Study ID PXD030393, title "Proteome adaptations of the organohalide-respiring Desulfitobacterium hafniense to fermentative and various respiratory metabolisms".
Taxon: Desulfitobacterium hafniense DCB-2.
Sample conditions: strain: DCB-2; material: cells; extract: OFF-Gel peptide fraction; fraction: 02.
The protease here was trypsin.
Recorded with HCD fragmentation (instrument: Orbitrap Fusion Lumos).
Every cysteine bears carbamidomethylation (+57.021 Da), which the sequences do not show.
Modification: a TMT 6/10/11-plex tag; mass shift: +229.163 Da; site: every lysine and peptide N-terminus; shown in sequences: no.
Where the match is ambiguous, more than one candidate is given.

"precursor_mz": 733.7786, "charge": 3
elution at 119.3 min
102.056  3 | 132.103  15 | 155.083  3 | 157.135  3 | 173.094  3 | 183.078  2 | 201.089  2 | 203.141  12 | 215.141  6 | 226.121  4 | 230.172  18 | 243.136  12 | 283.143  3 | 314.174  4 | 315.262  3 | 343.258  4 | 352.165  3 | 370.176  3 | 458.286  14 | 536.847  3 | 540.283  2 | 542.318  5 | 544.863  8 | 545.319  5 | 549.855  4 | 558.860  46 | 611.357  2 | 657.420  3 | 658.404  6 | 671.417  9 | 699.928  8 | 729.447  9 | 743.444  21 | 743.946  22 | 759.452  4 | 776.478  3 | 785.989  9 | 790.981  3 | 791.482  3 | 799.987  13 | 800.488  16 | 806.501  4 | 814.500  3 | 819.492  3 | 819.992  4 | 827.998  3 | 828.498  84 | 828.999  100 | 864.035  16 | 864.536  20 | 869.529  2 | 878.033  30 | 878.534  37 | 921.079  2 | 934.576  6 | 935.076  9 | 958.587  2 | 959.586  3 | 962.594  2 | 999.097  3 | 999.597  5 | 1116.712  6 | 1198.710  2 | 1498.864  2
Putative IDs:
1) LDSLTKPQGSLGVLEAL (0.99)
Formula: C93[13C]8H173N21[15N]2O30 | Monoisotopic mass: 2198.2928 Da | Error: +9.6 ppm | Share of listed intensity explained: 83% | Backbone bonds with an ion: 15 of 16 | Protein: Nicotinate-nucleotide--dimethylbenzimidazole phosphoribosyltransferase (cobT, B8G2F3) | Taxon: Desulfitobacterium hafniense | Measured neutral mass: 2198.314 Da
Peak annotations: 102.056 (immonium E); 132.103 (y(1)); 173.094 (internal EA-CO); 183.078 (internal EA-H2O); 201.089 (internal EA); 203.141 (y(2)); 215.141 (internal LT); 226.121 (internal PQ); 230.172 (tag ion); 243.136 (internal LE); 283.143 (internal PQG); 314.174 (y(3)-H2O); 315.262 (a(1)); 343.258 (b(1)); 370.176 (internal PQGS); 458.286 (b(2)); 540.283 (internal PQGSLG); 545.319 (b(3)); 549.855 (b(6)-H2O++); 558.860 (b(6)++); 658.404 (b(4)); 671.417 (b(8)++); 699.928 (b(9)++); 743.444 (b(10)++); 743.946 (b(10)++ M+1); 759.452 (b(5)); 790.981 (b(11)-H2O++); 791.482 (b(11)-H2O++ M+1); 799.987 (b(11)++); 800.488 (b(11)++ M+1); 819.492 (b(12)-H2O++); 819.992 (b(12)-NH3++); 828.498 (b(12)++); 828.999 (b(12)++ M+1); 878.033 (b(13)++); 878.534 (b(13)++ M+1); 934.576 (b(14)++); 935.076 (b(14)++ M+1); 999.097 (b(15)++); 999.597 (b(15)++ M+1); 1116.712 (b(6))